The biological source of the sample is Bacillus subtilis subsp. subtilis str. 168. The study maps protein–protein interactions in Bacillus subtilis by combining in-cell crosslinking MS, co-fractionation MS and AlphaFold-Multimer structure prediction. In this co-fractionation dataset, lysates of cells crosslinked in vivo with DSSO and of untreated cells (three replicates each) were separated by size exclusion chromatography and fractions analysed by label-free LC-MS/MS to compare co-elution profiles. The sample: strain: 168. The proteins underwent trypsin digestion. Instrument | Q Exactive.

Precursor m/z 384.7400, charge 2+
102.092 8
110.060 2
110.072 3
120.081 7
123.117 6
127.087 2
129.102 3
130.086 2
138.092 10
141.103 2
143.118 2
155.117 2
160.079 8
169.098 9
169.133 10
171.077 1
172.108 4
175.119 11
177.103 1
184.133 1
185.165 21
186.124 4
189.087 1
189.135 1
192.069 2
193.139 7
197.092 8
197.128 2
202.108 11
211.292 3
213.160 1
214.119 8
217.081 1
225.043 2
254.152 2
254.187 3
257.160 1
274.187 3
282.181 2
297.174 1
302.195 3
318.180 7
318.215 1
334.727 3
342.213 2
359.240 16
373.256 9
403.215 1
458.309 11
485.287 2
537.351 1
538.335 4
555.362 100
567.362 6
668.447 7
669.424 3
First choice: VNPVGLR[Methyl] [good]
Molecular formula: C34H61N11O9; Theoretical neutral mass: 767.4654 Da; Precursor error: +0.1 ppm; Matched intensity: 48%; Bonds covered: 4 of 6; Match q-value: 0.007; Source protein: Small ribosomal subunit protein uS3 (rpsC, P21465); Neutral mass: 767.465 Da; Residues whose order the peaks leave open: V1-N2, G5-L6
Fragment annotation: int(PV-CO) at 169.133, y1-NH3 at 172.108, a2 at 186.124, y1 at 189.135, b2-NH3 at 197.092, int(PV) at 197.128, b2 at 214.119, int(PVG) at 254.152, y3-NH3 at 342.213, y3 at 359.240, y4 at 458.309, y5-NH3 at 538.335, y5 at 555.362